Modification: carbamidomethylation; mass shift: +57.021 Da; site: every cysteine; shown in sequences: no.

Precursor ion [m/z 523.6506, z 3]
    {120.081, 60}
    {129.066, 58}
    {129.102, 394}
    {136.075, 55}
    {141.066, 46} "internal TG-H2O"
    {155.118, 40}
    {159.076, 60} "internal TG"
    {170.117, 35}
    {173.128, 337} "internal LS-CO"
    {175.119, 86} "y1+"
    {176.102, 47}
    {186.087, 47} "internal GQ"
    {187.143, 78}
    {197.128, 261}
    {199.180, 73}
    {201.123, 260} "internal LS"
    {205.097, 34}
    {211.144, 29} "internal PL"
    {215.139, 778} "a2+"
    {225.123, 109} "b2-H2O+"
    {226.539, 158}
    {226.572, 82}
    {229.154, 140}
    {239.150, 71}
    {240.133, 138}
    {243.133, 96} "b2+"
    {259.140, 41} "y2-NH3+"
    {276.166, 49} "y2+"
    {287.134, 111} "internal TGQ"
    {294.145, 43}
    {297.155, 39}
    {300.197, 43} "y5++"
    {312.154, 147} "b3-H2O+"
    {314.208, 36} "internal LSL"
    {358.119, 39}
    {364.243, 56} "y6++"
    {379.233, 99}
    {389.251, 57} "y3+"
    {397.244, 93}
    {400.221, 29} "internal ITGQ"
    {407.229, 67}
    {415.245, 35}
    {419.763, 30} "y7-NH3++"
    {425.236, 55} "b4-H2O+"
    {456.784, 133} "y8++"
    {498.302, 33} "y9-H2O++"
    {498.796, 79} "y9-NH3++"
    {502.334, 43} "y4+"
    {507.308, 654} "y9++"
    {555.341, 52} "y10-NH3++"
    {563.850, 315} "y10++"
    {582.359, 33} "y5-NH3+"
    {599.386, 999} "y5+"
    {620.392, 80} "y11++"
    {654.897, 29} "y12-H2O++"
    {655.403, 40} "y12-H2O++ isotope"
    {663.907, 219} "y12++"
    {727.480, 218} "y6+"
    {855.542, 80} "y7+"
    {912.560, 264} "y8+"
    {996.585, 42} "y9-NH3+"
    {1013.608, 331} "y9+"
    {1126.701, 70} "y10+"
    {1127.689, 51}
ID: ELSLITGQKPLITR
Posterior probability: 0.99
Close rivals: none in contention
Mods: none
Formula: C70H125N19O21
Source protein: Large ribosomal subunit protein uL5 (rplE, A0ABX5QRQ0)
Species: Fervidobacterium changbaicum
Stretches of unproven order: E1-L2

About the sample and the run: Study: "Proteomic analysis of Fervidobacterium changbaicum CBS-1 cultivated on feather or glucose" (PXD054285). organism=Fervidobacterium changbaicum. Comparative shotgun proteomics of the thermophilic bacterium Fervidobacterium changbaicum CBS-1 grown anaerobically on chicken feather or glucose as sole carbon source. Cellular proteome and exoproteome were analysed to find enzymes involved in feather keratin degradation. Conditions of this sample: strain: CBS-1; genome: CP026721. Proteolytic enzyme: trypsin. Data were collected on Orbitrap Exploris 480.